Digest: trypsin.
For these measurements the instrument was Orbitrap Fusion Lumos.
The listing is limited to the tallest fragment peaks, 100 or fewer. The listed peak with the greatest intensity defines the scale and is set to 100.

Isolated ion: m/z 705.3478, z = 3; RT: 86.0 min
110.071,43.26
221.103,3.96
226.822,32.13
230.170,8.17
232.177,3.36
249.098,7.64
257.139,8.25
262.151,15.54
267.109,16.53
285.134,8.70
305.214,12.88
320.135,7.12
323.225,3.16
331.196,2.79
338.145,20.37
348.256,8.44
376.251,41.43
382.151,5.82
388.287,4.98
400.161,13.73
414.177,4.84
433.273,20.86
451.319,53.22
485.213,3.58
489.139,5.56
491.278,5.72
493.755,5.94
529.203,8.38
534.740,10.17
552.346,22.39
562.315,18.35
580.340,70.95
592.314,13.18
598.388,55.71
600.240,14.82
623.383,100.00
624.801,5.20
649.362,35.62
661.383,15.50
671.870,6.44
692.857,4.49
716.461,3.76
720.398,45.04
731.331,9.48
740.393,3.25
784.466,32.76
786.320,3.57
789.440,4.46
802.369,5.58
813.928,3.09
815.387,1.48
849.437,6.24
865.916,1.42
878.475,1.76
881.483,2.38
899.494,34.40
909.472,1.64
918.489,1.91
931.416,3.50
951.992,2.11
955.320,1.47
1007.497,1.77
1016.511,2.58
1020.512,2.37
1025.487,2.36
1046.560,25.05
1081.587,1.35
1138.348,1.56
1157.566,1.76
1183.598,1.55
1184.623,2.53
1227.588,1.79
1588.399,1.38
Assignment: (tmtpro)-AGFC(triox)AEHFDWFK(tmtpro) (0.90)
PTMs: a TMTpro tag on the N-terminus, trioxidation on C4 and a TMTpro tag on K12; Error: -0.4 ppm; Matched intensity: 59%; Cleavages seen: 11 of 11; Organism: Bdellovibrio bacteriovorus; Neutral mass: 2113.022 Da; Stretches of unproven order: none
Fragment matches: imm(H) = 110.071, internal EH-18 = 249.098, internal HF-28 = 257.139, internal EH = 267.109, internal HF = 285.134, whole tag = 305.214, internal AEH-18 = 320.135, internal AEH = 338.145, a1 = 348.256, b1 = 376.251, internal HFD = 400.161, internal EHF = 414.177, b2 = 433.273, y1 = 451.319, internal AEHF = 485.213, internal C(triox)AEH = 489.139, internal EHFD = 529.203, b7^2 = 534.740, a3 = 552.346, b3 = 580.340, y6^2 = 592.314, y2 = 598.388, b4 = 731.331, y3 = 784.466, b5 = 802.369, y4-18 = 881.483, y4 = 899.494, b6 = 931.416, y5 = 1046.560